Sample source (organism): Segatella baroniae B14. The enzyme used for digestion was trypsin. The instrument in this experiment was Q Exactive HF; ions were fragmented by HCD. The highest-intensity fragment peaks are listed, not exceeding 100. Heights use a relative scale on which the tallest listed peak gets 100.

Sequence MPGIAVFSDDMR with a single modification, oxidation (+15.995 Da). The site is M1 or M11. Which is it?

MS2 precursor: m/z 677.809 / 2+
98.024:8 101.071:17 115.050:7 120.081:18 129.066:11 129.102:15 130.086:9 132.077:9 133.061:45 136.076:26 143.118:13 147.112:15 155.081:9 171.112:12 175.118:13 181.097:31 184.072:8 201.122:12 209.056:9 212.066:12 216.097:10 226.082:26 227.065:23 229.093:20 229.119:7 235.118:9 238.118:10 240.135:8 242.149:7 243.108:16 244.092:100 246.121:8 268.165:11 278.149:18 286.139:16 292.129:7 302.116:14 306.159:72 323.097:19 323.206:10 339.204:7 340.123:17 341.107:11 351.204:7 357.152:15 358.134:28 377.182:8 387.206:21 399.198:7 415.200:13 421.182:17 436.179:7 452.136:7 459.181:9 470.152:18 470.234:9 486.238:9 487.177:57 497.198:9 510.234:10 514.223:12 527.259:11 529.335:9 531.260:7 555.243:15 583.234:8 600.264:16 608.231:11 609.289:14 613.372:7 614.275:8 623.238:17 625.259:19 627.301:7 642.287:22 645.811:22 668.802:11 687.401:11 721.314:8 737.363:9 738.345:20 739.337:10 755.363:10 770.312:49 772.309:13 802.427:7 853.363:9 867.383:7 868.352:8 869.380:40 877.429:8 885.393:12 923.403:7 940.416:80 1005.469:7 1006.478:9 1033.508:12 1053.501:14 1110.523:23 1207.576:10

The assignment to M1 agrees with y2 at 306.159, y6 at 770.312 and y8 at 940.416, while the assignment to M11 does not. The answer is M1, corresponding to M[Oxidation]PGIAVFSDDMR.

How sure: confident, 99%
Ion assignments:
- imm F, 120.081
- y1, 175.118
- b2-CH4SO, 181.097
- b3-CH4SO, 238.118
- int GIA, 242.149
- int PGI, 268.165
- b3, 302.116
- y2, 306.159
- int PGIA, 339.204
- b4-CH4SO, 351.204
- a4, 387.206
- b4, 415.200
- y3, 421.182
- b5, 486.238
- y9(2+), 527.259
- y5, 623.238
- p-CH4SO(2+), 645.811
- p-H2O(2+), 668.802
- y6, 770.312
- y7, 869.380
- y8, 940.416
- y9, 1053.501
- y10, 1110.523
- y11, 1207.576